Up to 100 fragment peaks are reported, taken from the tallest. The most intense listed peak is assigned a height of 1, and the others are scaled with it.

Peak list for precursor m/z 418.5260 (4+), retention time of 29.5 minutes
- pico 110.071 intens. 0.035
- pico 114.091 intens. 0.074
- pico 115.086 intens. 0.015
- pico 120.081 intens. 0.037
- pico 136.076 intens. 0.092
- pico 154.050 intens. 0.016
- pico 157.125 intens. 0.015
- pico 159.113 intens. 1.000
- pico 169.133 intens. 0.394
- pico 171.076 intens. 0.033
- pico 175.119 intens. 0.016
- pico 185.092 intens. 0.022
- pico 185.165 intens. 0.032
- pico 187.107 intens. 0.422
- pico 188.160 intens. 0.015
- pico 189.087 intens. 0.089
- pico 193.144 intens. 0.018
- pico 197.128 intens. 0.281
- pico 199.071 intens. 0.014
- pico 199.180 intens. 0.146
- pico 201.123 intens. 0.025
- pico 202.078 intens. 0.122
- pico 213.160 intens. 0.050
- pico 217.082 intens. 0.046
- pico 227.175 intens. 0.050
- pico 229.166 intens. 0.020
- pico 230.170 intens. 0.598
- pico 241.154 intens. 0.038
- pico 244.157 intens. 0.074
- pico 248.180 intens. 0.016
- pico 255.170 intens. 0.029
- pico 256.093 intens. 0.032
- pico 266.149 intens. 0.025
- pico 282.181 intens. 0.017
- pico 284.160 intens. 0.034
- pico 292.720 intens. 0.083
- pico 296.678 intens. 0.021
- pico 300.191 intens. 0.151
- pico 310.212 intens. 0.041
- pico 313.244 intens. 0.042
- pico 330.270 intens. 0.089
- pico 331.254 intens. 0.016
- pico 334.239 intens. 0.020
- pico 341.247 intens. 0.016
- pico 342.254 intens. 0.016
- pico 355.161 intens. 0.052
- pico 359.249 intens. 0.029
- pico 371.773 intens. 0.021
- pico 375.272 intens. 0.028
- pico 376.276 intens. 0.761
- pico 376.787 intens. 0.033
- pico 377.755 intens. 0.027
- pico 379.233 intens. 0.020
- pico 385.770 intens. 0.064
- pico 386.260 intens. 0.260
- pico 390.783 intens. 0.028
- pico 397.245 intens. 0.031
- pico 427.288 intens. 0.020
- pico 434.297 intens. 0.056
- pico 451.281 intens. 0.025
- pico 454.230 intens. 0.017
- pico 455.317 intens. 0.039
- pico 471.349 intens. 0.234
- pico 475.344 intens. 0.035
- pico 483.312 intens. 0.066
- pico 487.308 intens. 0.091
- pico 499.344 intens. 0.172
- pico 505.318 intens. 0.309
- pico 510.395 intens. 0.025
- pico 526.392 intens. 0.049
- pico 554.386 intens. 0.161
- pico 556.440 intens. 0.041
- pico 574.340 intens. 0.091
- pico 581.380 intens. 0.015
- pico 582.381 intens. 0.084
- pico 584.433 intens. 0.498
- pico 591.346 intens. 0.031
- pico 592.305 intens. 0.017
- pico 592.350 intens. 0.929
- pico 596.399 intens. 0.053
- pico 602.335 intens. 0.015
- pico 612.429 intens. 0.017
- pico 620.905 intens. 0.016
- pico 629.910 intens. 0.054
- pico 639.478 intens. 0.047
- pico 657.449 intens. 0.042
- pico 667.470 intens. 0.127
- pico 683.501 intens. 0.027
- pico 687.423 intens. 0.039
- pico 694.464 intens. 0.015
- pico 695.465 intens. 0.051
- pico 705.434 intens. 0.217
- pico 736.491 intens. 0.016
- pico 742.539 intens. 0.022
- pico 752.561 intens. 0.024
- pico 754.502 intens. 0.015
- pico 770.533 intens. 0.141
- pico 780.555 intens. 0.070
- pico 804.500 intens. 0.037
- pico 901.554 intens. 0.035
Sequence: SVIIK(+229.16)PVISEK(+229.16) (confidence 99%)
PTMs: a TMT 6/10/11-plex tag on K5 and a TMT 6/10/11-plex tag on K11
Explained intensity: 76%
Cleavages seen: 9 of 10
Protein: Large ribosomal subunit protein uL23 (rplW, A0A1Z3W7F4)
Precursor neutral mass: 1670.075 Da
Order not shown by the fragments: S1-V2
Peak assignments:
mz,ion
159.11,a2
169.13,int. PV-28
185.17,int. VI-28
187.11,b2
189.09,int. SE-28
197.13,int. PV
199.07,int. SE-18
199.18,int. II-28
201.12,int. IS
213.16,int. VI
217.08,int. SE
227.18,int. II
230.17,cleaved tag
244.16,y2-18(2+)
282.18,b3-18
296.68,y3(2+)
300.19,b3
310.21,int. PVI
359.25,y1-17
376.28,y1
385.77,b5(2+)
397.25,int. PVIS
434.30,b6(2+)
451.28,y6(2+)
455.32,int. K(+229.16)P
471.35,int. IK(+229.16)
487.31,y2-18
505.32,y2
554.39,int. K(+229.16)PV
574.34,y3-18
584.43,int. IIK(+229.16)
592.35,y3
620.91,y7-18(2+)
629.91,y7(2+)
667.47,int. IK(+229.16)PV
683.50,int. VIIK(+229.16)
687.42,y4-18
705.43,y4
742.54,a5
770.53,b5
804.50,y5
901.55,y6

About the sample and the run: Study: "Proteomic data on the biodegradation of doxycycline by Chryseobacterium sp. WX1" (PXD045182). The biological material was derived from Chryseobacterium sp. P567. Protein cleavage by trypsin. Measured on Orbitrap Exploris 480 (HCD).